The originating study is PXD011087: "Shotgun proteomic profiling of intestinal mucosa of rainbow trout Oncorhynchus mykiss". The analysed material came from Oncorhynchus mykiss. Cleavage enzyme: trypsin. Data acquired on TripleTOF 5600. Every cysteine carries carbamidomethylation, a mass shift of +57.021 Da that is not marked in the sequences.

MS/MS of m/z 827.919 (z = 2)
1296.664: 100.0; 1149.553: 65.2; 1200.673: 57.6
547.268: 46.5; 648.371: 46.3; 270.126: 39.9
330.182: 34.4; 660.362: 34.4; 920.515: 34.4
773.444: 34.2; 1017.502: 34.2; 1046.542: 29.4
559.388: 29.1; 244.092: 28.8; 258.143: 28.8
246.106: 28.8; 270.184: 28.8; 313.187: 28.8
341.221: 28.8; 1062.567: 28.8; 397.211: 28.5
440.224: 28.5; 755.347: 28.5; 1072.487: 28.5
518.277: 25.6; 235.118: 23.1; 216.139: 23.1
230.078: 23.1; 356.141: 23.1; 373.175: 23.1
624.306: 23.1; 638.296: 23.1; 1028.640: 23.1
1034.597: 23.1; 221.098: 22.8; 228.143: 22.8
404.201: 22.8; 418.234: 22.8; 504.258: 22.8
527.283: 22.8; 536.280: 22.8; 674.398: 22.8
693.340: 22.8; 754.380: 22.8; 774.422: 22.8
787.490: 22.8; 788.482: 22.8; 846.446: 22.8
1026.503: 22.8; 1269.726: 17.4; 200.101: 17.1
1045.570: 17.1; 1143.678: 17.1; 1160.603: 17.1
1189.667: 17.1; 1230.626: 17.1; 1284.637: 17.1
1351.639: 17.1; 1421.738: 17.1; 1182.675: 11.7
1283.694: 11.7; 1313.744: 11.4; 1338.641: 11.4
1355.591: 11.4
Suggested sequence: SGTIFDNFLIGDDIK, probable
Modified residues: none | Calculated mass: 1653.8250 Da | Share of listed intensity explained: 16% | Bonds covered: 6 of 14 | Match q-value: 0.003 | Measured neutral mass: 1653.823 Da
Fragment ions: 1296.664 y11 | 547.268 y5 | 660.362 y6 | 920.515 y8 | 773.444 y7 | 246.106 b3